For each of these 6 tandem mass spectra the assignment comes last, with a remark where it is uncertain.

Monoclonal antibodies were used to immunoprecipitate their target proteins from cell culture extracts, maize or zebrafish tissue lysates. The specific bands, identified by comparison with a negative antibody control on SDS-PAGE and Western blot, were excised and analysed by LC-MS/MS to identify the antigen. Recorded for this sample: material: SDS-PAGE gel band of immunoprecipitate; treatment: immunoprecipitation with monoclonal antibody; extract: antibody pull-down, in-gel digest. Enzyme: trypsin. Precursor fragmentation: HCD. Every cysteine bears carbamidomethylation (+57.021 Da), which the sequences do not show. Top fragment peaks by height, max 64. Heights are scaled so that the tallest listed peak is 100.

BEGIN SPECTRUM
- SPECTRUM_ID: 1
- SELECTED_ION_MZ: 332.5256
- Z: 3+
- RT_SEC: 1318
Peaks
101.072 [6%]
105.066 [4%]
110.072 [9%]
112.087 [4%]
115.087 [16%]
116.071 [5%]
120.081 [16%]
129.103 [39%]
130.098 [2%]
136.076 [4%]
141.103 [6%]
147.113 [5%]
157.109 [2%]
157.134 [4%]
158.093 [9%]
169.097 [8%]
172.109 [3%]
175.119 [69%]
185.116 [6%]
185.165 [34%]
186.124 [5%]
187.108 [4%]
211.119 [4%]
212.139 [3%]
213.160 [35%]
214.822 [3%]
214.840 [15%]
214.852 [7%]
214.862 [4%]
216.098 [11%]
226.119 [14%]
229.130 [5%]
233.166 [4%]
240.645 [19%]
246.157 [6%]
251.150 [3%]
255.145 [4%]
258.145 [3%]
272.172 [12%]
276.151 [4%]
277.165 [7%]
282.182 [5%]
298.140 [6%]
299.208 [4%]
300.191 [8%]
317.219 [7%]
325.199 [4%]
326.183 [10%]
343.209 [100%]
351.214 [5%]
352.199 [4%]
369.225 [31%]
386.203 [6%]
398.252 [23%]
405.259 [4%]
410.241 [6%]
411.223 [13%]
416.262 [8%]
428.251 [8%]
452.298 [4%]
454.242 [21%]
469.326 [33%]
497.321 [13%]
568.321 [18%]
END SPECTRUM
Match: IVSQPQPAR (confidence 99%)
Formula: C43H74N14O13
Precursor mass error: -1.0 ppm
Explained intensity: 54%
Species: Homo sapiens
Precursor neutral mass: 994.555 Da
Matched peaks: 101.072: Q immonium, 112.087: R-NH3 immonium, 141.103: int(PA-CO), 157.109: y1-H2O, 158.093: y1-NH3, 169.097: int(PA), 172.109: y3^2, 175.119: y1, 185.165: a2, 187.108: int(VS), 213.160: b2, 216.098: int(SQ), 226.119: int(QP), 229.130: y2-NH3, 246.157: y2, 276.151: y5-NH3^2, 282.182: b3-H2O, 300.191: b3, 325.199: y3-H2O, 326.183: y3-NH3, 343.209: y3, 410.241: b4-H2O, 411.223: b4-NH3, 428.251: b4, 454.242: y4-NH3, 568.321: y5

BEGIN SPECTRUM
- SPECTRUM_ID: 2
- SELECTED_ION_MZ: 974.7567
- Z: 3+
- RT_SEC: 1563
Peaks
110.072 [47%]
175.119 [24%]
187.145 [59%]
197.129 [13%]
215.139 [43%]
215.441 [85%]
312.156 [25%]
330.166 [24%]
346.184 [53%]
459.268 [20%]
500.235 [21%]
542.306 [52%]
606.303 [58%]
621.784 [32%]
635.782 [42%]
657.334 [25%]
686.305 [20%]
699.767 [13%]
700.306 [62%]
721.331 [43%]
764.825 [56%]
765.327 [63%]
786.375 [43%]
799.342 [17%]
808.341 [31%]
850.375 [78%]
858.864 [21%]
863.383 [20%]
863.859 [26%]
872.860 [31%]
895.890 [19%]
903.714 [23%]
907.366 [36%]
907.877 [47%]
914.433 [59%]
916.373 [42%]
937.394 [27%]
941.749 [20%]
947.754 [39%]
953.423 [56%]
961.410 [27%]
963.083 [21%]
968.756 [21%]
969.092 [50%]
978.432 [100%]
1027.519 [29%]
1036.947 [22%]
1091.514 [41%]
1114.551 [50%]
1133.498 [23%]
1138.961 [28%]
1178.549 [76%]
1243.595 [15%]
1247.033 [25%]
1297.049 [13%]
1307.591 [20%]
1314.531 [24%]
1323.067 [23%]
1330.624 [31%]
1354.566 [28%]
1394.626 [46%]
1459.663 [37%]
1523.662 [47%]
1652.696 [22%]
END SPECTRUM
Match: LTDTSKDEENHEESESLQEDM[Oxidation]LGNR (confidence 99%)
Formula: C115H184N34O53S
Precursor mass error: +0.5 ppm
Explained intensity: 80%
Species: Homo sapiens
Precursor neutral mass: 2921.248 Da
Matched peaks: 110.072: H immonium, 175.119: y1, 187.145: a2, 197.129: b2-H2O, 215.139: b2, 312.156: b3-H2O, 330.166: b3, 346.184: y3, 459.268: y4, 500.235: b5-H2O, 542.306: y5-CH4SO, 606.303: y5, 635.782: b11^2, 657.334: y6-CH4SO, 700.306: b12^2, 721.331: y6, 764.825: b13^2, 765.327: b13^2 iso1, 786.375: y7-CH4SO, 799.342: b14-H2O^2, 808.341: b14^2, 850.375: y7, 863.859: b15-H2O^2, 872.860: b15^2, 907.366: b16-H2O^2, 914.433: y8-CH4SO, 916.373: b16^2, 953.423: precursor-CH4SO^3, 961.410: y8-NH3, 968.756: precursor-H2O^3, 969.092: precursor-H2O^3 iso1, 978.432: y8, 1027.519: y9-CH4SO, 1036.947: b18^2, 1091.514: y9, 1114.551: y10-CH4SO, 1133.498: b10, 1138.961: y19^2, 1178.549: y10, 1243.595: y11-CH4SO, 1297.049: y22^2, 1307.591: y11, 1330.624: y12-CH4SO, 1354.566: y23^2, 1394.626: y12, 1459.663: y13-CH4SO, 1523.662: y13, 1652.696: y14

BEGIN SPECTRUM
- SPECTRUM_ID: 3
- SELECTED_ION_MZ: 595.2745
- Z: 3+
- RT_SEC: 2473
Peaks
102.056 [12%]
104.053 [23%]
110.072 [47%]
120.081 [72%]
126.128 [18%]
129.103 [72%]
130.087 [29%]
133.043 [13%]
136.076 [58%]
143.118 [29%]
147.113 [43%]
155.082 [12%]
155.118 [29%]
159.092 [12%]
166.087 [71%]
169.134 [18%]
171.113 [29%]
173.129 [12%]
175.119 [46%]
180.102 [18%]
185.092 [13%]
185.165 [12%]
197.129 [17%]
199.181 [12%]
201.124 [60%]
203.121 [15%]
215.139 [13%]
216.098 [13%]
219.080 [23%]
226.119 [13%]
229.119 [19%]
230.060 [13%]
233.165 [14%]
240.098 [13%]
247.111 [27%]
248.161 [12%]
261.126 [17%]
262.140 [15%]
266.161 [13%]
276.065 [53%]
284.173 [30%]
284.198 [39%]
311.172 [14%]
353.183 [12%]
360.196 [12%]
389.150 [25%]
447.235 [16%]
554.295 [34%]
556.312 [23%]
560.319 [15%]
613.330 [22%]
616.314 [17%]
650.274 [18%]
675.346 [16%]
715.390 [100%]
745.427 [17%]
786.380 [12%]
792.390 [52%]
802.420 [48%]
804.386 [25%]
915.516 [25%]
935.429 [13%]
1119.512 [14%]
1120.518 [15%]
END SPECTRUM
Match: VM[Oxidation]LM[Oxidation]ASPSMEDLYHK (confidence 99%)
Formula: C76H122N18O25S3
Precursor mass error: +1.5 ppm
Explained intensity: 30%
Species: Homo sapiens
Precursor neutral mass: 1782.802 Da
Matched peaks: 102.056: E immonium, 104.053: M immonium, 110.072: H immonium, 129.103: y1-H2O, 130.087: y1-NH3, 136.076: Y immonium, 147.113: y1, 247.111: b2, 266.161: y2-H2O, 284.173: y2, 360.196: b3, 447.235: y3, 560.319: y4, 675.346: y5, 786.380: y6-H2O, 804.386: y6, 935.429: y7, 1119.512: y9, 1120.518: y9 iso1

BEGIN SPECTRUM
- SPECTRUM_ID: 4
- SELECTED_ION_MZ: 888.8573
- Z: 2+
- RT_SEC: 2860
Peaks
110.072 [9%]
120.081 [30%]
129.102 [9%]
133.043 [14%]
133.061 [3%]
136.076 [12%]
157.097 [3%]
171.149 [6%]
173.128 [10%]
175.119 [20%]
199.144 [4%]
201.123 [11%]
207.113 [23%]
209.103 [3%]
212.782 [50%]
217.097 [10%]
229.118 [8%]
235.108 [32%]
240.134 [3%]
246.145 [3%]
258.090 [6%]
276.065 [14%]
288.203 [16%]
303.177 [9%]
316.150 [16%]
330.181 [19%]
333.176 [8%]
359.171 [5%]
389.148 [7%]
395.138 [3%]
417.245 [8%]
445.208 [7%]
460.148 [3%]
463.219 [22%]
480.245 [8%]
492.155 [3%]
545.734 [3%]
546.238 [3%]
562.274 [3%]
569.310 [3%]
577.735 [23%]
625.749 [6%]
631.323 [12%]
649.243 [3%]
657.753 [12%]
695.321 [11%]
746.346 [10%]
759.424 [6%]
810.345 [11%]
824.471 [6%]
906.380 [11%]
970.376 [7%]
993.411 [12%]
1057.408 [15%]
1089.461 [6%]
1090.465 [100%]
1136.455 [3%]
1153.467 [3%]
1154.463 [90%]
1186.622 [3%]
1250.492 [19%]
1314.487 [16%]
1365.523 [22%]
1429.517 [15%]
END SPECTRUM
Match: FSLDCPSCDM[Oxidation]MELR (confidence 55%); alternatively FSLDCPSCDMM[Oxidation]ELR (confidence 45%)
Species: Homo sapiens
Precursor neutral mass: 1775.700 Da
Matched peaks for the leading candidate: 120.081: F immonium, 133.043: C(cam) immonium, 173.128: int(SL-CO), 175.119: y1, 201.123: int(SL), 207.113: a2, 217.097: b2-H2O, 229.118: int(LD), 235.108: b2, 258.090: int(CP), 276.065: int(DC), 288.203: y2, 316.150: int(SLD), 330.181: b3-H2O, 389.148: int(LDC), 417.245: y3, 445.208: b4-H2O, 460.148: int(DCPS), 463.219: b4, 545.734: y9-CH4SO^2, 546.238: y9-CH4SO^2 iso1, 577.735: y9^2, 625.749: y10-CH4SO^2, 631.323: y5-CH4SO, 649.243: y10-NH3^2, 657.753: y10^2, 695.321: y5, 746.346: y6-CH4SO, 810.345: y6, 906.380: y7-CH4SO, 970.376: y7, 993.411: y8-CH4SO, 1057.408: y8, 1090.465: y9-CH4SO, 1136.455: y9-H2O, 1154.463: y9, 1250.492: y10-CH4SO, 1314.487: y10, 1365.523: y11-CH4SO, 1429.517: y11

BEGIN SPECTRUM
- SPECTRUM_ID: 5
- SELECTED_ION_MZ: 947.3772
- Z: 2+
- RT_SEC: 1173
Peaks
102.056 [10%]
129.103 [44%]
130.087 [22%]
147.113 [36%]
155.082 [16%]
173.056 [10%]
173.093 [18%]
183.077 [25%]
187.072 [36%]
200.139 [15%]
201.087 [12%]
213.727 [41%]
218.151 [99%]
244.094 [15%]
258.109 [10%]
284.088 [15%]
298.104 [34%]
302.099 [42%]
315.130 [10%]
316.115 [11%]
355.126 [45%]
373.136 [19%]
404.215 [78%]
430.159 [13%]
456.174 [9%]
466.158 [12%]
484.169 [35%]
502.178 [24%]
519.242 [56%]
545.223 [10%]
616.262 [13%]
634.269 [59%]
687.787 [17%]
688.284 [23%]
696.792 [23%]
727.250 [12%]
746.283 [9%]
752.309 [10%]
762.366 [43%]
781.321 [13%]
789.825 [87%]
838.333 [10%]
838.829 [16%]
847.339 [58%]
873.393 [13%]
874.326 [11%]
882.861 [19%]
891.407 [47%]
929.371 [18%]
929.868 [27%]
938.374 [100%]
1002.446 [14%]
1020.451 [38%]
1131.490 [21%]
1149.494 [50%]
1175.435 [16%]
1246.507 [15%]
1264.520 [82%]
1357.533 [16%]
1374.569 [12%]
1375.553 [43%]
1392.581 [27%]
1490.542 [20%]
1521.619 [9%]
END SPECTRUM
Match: EADGEQDEEEKDDGEAK (confidence 99%)
Formula: C73H112N20O39
Precursor mass error: +0.2 ppm
Explained intensity: 90%
Species: Homo sapiens
Precursor neutral mass: 1892.740 Da
Matched peaks: 102.056: a1, 129.103: y1-H2O, 130.087: y1-NH3, 147.113: y1, 173.056: int(DG), 173.093: a2, 183.077: b2-H2O, 187.072: int(AD), 200.139: y2-H2O, 201.087: b2, 218.151: y2, 244.094: int(QD), 258.109: int(EQ), 284.088: int(DGE-H2O), 298.104: b3-H2O, 302.099: int(DGE), 315.130: int(GEQ), 316.115: b3, 355.126: b4-H2O, 373.136: b4, 404.215: y4, 430.159: int(DGEQ), 484.169: b5-H2O, 502.178: b5, 519.242: y5, 616.262: y6-H2O, 634.269: y6, 687.787: y12-H2O^2, 688.284: y12-NH3^2, 696.792: y12^2, 727.250: b7-H2O, 752.309: y13-H2O^2, 762.366: y7, 789.825: y14^2, 838.333: y15-H2O^2, 838.829: y15-NH3^2, 847.339: y15^2, 873.393: y8-H2O, 874.326: b16^2, 882.861: y16^2, 891.407: y8, 938.374: precursor-H2O^2, 1002.446: y9-H2O, 1020.451: y9, 1131.490: y10-H2O, 1149.494: y10, 1246.507: y11-H2O, 1264.520: y11, 1374.569: y12-H2O, 1375.553: y12-NH3, 1392.581: y12, 1490.542: b13, 1521.619: y13

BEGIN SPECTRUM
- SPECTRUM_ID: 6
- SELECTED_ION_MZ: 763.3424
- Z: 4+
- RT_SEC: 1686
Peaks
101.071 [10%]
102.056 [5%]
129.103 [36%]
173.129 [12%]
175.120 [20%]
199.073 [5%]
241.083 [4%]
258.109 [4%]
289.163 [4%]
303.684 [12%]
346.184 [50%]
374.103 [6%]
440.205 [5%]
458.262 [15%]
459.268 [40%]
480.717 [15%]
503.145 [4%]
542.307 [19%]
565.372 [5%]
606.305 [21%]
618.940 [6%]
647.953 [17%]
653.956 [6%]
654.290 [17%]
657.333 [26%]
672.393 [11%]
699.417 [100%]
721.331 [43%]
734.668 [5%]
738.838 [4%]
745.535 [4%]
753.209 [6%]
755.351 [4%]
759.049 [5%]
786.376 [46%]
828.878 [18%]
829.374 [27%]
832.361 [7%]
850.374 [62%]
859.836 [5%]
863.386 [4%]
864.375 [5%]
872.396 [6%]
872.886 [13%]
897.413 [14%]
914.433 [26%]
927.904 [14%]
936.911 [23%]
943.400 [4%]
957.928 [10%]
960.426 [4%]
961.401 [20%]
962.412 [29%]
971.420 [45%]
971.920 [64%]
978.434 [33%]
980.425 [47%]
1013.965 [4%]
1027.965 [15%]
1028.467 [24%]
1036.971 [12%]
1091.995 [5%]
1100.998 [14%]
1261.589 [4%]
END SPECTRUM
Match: KLTDTSKDEENHEESESLQEDM[Oxidation]LGNR (confidence 99%)
Formula: C121H196N36O54S
Precursor mass error: -0.4 ppm
Explained intensity: 70%
Species: Homo sapiens
Precursor neutral mass: 3049.340 Da
Matched peaks: 101.071: Q immonium, 102.056: E immonium, 175.120: y1, 258.109: int(QE), 289.163: y2, 346.184: y3, 458.262: b4, 459.268: y4, 480.717: y8-H2O^2, 542.307: y5-CH4SO, 606.305: y5, 653.956: b17^3, 657.333: y6-CH4SO, 721.331: y6, 755.351: b13-H2O^2, 786.376: y7-CH4SO, 828.878: b14^2, 829.374: b14^2 iso1, 832.361: y7-H2O, 850.374: y7, 863.386: b15-H2O^2, 872.396: b15^2, 914.433: y8-CH4SO, 927.904: b16-H2O^2, 936.911: b16^2, 943.400: y16-H2O^2, 960.426: y8-H2O, 961.401: y8-NH3, 971.420: b17-H2O^2, 971.920: b17-NH3^2, 978.434: y8, 980.425: b17^2, 1027.965: b18-H2O^2, 1028.467: b18-H2O^2 iso1, 1036.971: b18^2, 1091.995: b19-H2O^2, 1100.998: b19^2, 1261.589: b11